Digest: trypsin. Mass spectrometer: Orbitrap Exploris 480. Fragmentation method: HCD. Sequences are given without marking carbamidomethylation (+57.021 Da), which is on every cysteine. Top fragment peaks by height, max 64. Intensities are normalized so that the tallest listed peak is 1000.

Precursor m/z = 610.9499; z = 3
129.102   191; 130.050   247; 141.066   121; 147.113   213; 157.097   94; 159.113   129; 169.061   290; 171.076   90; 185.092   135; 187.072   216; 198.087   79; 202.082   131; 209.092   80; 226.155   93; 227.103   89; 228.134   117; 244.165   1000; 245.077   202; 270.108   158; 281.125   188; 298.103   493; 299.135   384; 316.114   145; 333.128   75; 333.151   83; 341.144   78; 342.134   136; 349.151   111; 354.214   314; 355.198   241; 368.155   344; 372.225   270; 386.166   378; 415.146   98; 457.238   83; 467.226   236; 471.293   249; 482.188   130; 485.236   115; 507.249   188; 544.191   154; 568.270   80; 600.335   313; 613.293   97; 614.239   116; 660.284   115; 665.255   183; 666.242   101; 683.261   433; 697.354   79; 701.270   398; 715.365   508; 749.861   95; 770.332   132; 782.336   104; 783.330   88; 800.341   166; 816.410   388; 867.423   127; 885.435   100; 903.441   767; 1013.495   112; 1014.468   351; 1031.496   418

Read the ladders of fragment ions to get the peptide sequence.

From precursor m/z 610.9499 and charge 3+, the neutral mass comes to 1829.828 Da.

Reading from the C-terminal end, the y series starts at water plus a proton (19.018):
y1 147.113: +128.095 = K
y2 244.165: +97.052 = P
y3 372.225: +128.060 = Q
y4 471.293: +99.068 = V
y5 600.335: +129.042 = E
y6 715.365: +115.030 = D
y7 816.410: +101.045 = T
y8 903.441: +87.031 = S
y9 1031.496: +128.055 = Q
End of the y ladder to MH+: 799.34 = an unread stretch

b ladder as read from the N-terminus, with a proton (1.007) as the base:
b(n) 187.072: +186.065 = a mass that would fit W, or A + D, or E + G
b(n) 316.114: +129.042 = E
b(n) 614.239: +298.125 = an unread stretch
b(n) 701.270: +87.031 = S
b(n) 800.341: +99.071 = V

That gives (186.065 Da)E(298.125 Da)SVQSTDEVQPK; these steps do not settle the rest.

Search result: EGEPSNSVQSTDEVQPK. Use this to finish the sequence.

Gap 186.065 -> EG (186.064)
Gap 298.125 -> PSN (298.128)
The peptide's calculated mass is 1829.828 Da.

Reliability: near certain, 99%
Identified fragments:
- y2, 244.165
- y8, 903.441
- y6, 715.365
- b3-H2O, 298.103
- b7-H2O, 683.261
- y9, 1031.496
- b7, 701.270
- y7, 816.410
- int PSN, 299.135
- int PSNS, 386.166
- y9-NH3, 1014.468
- y3-H2O, 354.214
- y5, 600.335
- b2-H2O, 169.061
- y3, 372.225
- y4, 471.293
- y3-NH3, 355.198
- b2, 187.072
- y1, 147.113
- int DE, 245.077
- y1-H2O, 129.102
- int PSN-H2O, 281.125
- y9-H2O++, 507.249
- b8, 800.341
- b3, 316.114
- int PS, 185.092
- int SN, 202.082
- b5-H2O, 482.188
- int VQ, 228.134
- b6, 614.239
- int PSNSV, 485.236
- y9-H2O, 1013.495
- b8-H2O, 782.336
- y8-H2O, 885.435
- int PSNSVQ, 613.293
- y14-NH3++, 749.861
- int PS-CO, 157.097
- y2-H2O, 226.155
- int EP, 227.103
- int EP-H2O, 209.092
- y6-H2O, 697.354